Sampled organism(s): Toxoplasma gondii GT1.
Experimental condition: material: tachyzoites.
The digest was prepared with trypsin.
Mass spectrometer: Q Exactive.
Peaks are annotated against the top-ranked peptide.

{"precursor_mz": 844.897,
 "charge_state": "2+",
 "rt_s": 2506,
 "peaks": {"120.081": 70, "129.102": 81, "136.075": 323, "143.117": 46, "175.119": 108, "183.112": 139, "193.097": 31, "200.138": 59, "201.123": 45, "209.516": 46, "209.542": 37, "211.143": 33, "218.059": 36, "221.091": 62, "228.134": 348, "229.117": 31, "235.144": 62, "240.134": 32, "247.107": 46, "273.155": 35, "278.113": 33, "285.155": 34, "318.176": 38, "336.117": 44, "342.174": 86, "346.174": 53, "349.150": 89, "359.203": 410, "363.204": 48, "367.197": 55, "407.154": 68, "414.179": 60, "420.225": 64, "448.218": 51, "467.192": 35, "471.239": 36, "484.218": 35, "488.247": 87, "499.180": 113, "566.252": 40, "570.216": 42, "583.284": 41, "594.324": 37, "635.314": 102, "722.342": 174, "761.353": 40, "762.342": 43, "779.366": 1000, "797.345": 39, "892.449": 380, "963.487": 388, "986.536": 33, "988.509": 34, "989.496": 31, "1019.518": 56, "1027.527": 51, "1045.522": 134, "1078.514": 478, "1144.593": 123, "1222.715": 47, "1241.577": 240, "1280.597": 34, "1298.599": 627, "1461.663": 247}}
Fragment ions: 175.119 -> y1 | 359.203 -> y3 | 488.247 -> y4 | 635.314 -> y5 | 722.342 -> y6 | 779.366 -> y7 | 892.449 -> y8 | 963.487 -> y9 | 1078.514 -> y10 | 1241.577 -> y11 | 1298.599 -> y12 | 1461.663 -> y13 | 228.134 -> b3 | 448.218 -> b5 | 797.345 -> b8 | 342.174 -> y3-NH3 | 761.353 -> y7-H2O | 762.342 -> y7-NH3 | 1280.597 -> y12-H2O | 200.138 -> a3 | 420.225 -> a5 | 193.097 -> int YG-CO | 221.091 -> int YG | 336.117 -> int GYD | 407.154 -> int GYDA | 499.180 -> int YGYD | 120.081 -> immonium F | 136.075 -> immonium Y
Putative IDs:
#1 GAVYGYDAIGSFEPSR | 99%
Monoisotopic mass: 1687.7842 Da
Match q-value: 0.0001
Organism: Toxoplasma gondii
Measured neutral mass: 1687.779 Da